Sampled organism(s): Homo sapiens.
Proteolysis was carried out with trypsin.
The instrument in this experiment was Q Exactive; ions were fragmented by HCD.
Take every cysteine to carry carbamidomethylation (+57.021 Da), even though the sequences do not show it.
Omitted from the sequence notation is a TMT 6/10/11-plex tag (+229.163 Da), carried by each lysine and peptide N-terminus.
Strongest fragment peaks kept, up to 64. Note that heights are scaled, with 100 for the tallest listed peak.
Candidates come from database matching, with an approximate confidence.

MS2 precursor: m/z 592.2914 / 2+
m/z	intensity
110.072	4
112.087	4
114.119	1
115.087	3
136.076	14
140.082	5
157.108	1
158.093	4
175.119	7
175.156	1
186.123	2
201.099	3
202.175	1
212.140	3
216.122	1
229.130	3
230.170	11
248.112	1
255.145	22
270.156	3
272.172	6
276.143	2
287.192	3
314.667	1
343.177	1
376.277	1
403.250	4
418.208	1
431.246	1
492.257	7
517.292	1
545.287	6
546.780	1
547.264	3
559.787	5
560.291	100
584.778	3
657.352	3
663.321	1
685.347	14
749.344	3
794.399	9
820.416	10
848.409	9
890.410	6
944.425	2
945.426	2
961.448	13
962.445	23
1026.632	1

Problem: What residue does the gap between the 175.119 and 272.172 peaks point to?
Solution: The two peaks differ by 97.053; this matches proline (P), residue mass 97.053.

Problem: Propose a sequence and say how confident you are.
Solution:
  GGSGGM[+15.9949]GYPR: 99%

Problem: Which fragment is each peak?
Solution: 560.291 [p-64^2], 255.145 [y2-17], 685.347 [b7-64], 136.076 [imm(Y)], 230.170 [intact tag], 848.409 [b8-64], 492.257 [y4], 175.119 [y1], 545.287 [b5], 272.172 [y2], 112.087 [imm(R-17)], 403.250 [a3], 158.093 [y1-17], 287.192 [b1], 749.344 [b7], 431.246 [b3], 418.208 [y3-17], 157.108 [y1-18], 517.292 [a5]

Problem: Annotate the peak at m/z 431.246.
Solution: The signal at m/z 431.246 is annotated b3: the first 3 residues (GGS), charge 1+.

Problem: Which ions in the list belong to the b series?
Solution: b1, b3, b5 and b7.

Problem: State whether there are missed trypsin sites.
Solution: None.